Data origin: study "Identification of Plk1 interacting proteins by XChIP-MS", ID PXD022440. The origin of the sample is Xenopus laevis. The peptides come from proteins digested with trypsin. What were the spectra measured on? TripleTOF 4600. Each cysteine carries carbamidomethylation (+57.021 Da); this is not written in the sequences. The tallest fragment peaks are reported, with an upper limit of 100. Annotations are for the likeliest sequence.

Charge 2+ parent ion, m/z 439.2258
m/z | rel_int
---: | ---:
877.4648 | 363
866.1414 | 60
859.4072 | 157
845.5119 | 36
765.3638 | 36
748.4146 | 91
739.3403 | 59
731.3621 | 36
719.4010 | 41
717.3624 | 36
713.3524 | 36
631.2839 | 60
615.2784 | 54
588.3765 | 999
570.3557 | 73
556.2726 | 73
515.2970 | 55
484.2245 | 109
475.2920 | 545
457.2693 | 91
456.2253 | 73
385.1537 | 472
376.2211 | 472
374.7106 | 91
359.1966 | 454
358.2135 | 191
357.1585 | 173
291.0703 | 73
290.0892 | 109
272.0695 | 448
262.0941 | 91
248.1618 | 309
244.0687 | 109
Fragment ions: 248.1618 -> y_2 +TK | 376.2211 -> y_3 +Q | 475.2920 -> y_4 +V | 588.3765 -> y_5 +L | 748.4146 -> y_6 +C | 374.7106 -> y_6(2+) | 358.2135 -> y_3-H2O | 359.1966 -> y_3-NH3 | 570.3557 -> y_5-H2O | 272.0695 -> b_2-H2O | 385.1537 -> b_3-H2O | 484.2245 -> b_4-H2O
Suggested sequence: ECLVQTK
How sure: confident
Close rivals: -
Monoisotopic mass: 876.4375 Da; Mass error: -0.5 ppm; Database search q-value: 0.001; Measured neutral mass: 876.437 Da; Order taken from the database: T6-K7